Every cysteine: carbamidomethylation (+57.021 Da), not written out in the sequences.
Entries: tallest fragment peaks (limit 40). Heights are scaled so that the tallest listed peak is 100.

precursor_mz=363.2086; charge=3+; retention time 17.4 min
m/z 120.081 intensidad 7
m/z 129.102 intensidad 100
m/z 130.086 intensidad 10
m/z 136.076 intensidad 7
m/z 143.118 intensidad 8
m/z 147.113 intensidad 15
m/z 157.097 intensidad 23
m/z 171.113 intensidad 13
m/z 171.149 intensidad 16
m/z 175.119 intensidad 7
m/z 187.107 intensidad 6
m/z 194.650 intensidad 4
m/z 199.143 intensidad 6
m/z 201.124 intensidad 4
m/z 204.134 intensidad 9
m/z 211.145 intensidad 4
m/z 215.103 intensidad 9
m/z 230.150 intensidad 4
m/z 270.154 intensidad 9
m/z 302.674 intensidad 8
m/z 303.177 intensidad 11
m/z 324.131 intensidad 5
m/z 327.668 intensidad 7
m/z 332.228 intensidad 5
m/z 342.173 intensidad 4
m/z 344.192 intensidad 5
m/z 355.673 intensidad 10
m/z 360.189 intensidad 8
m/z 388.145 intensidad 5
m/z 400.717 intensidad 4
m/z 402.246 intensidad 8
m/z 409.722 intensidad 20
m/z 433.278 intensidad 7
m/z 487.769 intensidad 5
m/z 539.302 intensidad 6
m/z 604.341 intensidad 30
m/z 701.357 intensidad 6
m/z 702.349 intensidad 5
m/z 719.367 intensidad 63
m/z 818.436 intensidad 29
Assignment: LGVVDGNTKGK
Certainty: 99%
Mods: none; Theoretical neutral mass: 1086.6033 Da; Error: +0.6 ppm; Intensity explained: 81%; Bond coverage: 9 of 10; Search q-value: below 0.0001; Observed mass: 1086.604 Da
Fragment assignments:
y1-H2O+: 129.102
y1-NH3+: 130.086
a2+: 143.118
y1+: 147.113
GV internal: 157.097
b2+: 171.113
VV-CO internal: 171.149
y2-NH3+: 187.107
VV internal: 199.143
y2+: 204.134
VD internal: 215.103
TK internal: 230.150
y6++: 302.674
y3+: 332.228
NTK internal: 344.192
y7++: 360.189
DGNT internal: 388.145
y8-H2O++: 400.717
y8++: 409.722
y4+: 433.278
y10++: 487.769
y6+: 604.341
y7-H2O+: 701.357
y7+: 719.367
y8+: 818.436

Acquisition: The sample was prepared from Dicentrarchus labrax. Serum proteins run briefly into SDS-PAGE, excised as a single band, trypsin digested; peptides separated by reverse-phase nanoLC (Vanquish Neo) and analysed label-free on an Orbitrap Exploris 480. Experimental condition: material: blood serum. Enzymatic digestion was performed using trypsin. Acquisition was done on Orbitrap Exploris 480.